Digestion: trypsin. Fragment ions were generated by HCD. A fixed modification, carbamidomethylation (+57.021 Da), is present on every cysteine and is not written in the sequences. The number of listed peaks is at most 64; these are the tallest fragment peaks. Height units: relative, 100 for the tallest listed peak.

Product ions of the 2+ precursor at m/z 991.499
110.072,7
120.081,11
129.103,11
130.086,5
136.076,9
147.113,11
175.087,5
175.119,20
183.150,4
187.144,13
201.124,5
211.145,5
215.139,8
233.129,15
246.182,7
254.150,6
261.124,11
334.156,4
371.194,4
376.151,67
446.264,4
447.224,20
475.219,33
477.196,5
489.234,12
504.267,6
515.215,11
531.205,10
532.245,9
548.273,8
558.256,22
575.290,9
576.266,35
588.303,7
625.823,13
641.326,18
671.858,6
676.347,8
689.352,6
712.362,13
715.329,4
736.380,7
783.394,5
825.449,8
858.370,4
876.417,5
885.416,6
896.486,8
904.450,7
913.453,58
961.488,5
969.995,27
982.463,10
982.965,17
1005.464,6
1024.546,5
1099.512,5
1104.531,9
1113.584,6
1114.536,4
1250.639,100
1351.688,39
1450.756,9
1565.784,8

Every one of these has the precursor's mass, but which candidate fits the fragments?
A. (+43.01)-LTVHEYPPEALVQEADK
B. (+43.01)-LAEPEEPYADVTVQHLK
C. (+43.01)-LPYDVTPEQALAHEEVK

C ((+43.01)-LPYDVTPEQALAHEEVK).

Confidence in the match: 99%
Annotated peaks: y11 = 1250.64; int(PYD) = 376.15; y16^2 = 913.45; y12 = 1351.69; int(PYDVT) = 576.27; int(PYDV) = 475.22; y5 = 641.33; int(PY-CO) = 233.13; y6 = 712.36; y11^2 = 625.82; a1 = 129.10; y1 = 147.11; int(PY) = 261.12; b4 = 532.25; y13 = 1450.76; imm(Y) = 136.08; y12^2 = 676.35; y7 = 825.45; y14 = 1565.78; y8 = 896.49; imm(H) = 110.07; y16-H2O^2 = 904.45; y2 = 246.18; y4 = 504.27; b2 = 254.15; y14^2 = 783.39; y1-NH3 = 130.09; int(VT) = 201.12; y9 = 1024.55